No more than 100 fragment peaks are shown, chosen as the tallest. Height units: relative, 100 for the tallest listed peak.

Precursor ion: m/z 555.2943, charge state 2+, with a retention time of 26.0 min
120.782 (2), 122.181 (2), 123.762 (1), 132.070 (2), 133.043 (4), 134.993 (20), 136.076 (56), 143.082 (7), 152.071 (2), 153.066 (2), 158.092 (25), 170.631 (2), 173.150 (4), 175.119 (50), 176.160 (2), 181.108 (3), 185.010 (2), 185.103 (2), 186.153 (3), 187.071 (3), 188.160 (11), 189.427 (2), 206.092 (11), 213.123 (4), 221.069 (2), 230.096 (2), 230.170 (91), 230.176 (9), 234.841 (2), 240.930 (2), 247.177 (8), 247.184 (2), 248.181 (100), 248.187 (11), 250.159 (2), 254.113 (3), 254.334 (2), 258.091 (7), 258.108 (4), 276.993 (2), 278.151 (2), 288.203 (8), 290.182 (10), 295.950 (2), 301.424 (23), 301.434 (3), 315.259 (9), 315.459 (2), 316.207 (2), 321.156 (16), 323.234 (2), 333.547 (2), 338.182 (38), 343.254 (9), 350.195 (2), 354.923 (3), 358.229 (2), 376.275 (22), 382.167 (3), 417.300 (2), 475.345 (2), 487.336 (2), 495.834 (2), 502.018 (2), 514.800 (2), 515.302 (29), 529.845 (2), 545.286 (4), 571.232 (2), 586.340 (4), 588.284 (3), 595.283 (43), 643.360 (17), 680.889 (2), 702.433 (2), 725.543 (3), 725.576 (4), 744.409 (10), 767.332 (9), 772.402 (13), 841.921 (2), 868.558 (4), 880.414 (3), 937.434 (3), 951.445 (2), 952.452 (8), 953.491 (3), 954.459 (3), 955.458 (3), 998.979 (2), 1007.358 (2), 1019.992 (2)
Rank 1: (tmt)-IGDAGEYR
Certainty: 98%
Chemical formula: C45[13C]4H77N12[15N]O16
Theoretical neutral mass: 1108.5716 Da
Mass error: +2.2 ppm
Share of listed intensity explained: 52%
Bond coverage: 6 of 7
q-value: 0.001
From protein: Hemicentin-1 (Hmcn1, D3YXG0)
Protein positions: 583-590
Protein's organism: Mus musculus
Assigned peaks:
  136.076 immonium Y
  158.092 y1-NH3
  175.119 y1
  230.170 whole tag
  254.113 y4-NH3^2+
  258.108 internal AGE
  315.259 a1
  321.156 y2-NH3
  338.182 y2
  343.254 b1
  515.302 b3
  586.340 b4
  595.283 y5
  643.360 b5
  744.409 a6
  767.332 y7
  772.402 b6

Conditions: Species sampled: Mus musculus. Recorded for this sample: run type: fraction series; material: hippocampus; time: 12 months of age; extract: RIPA-insoluble fraction (8 M urea, 2% SDS); tmt mix: wild type and N40K transgenic; fraction: 30. The digesting enzyme was trypsin. For these measurements the instrument was Q Exactive HF and fragmentation was done by HCD.